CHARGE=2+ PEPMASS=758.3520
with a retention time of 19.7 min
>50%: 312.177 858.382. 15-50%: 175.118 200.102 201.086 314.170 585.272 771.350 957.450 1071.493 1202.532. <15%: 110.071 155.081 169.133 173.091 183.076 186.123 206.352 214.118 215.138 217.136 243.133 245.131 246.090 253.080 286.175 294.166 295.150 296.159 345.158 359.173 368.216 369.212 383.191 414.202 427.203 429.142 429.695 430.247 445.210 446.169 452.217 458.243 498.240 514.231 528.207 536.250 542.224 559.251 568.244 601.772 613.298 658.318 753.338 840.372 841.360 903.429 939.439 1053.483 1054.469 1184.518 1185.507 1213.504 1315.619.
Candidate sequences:
#1 AQ[+0.9840]IMNVSWSADHR | firm
Chemical formula: C64H98N20O21S
Error: -2.7 ppm
Intensity explained: 90%
Bonds covered: 11 of 12
Source protein: Lipoamide acyltransferase component of branched-chain alpha-keto acid dehydrogenase complex, mitochondrial (Dbt, P53395)
Protein positions: 441-453
Neutral mass: 1514.689 Da
Assignments:
* 110.07 = imm. H
* 173.09 = a2
* 175.12 = y1
* 183.08 = b2-H2O
* 186.12 = internal-NV-CO
* 201.09 = b2
* 214.12 = internal-NV
* 215.14 = internal-Q[+0.9840]I-CO
* 217.14 = internal-IM-CO
* 243.13 = internal-Q[+0.9840]I
* 245.13 = internal-IM
* 246.09 = internal-MN
* 286.18 = a3
* 294.17 = y2-H2O
* 295.15 = y2-NH3
* 296.16 = b3-H2O
* 312.18 = y2
* 314.17 = b3
* 345.16 = internal-MNV
* 359.17 = internal-IMN
* 427.20 = y3
* 429.70 = y7++
* 445.21 = b4
* 458.24 = internal-IMNV
* 498.24 = y4
* 536.25 = y9++
* 542.22 = b5-NH3
* 559.25 = b5
* 568.24 = y5-NH3
* 585.27 = y5
* 601.77 = y10++
* 658.32 = b6
* 753.34 = y6-H2O
* 771.35 = y6
* 840.37 = y7-H2O
* 841.36 = y7-NH3
* 858.38 = y7
* 939.44 = y8-H2O
* 957.45 = y8
* 1053.48 = y9-H2O
* 1054.47 = y9-NH3
* 1071.49 = y9
* 1184.52 = y10-H2O
* 1185.51 = y10-NH3
* 1202.53 = y10
* 1315.62 = y11

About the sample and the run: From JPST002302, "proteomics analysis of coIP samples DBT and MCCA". Sample source (organism): Mus musculus. Heart lysates in RIPA buffer immunoprecipitated with anti-DBT, anti-MCCA or IgG on protein G beads; tryptic peptides analysed label-free by nanoLC C18 on Q Exactive HF, positive ESI, data-dependent acquisition. Sample details: treatment: anti-DBT antibody pull-down. The protease here was trypsin. The fragments were produced by HCD.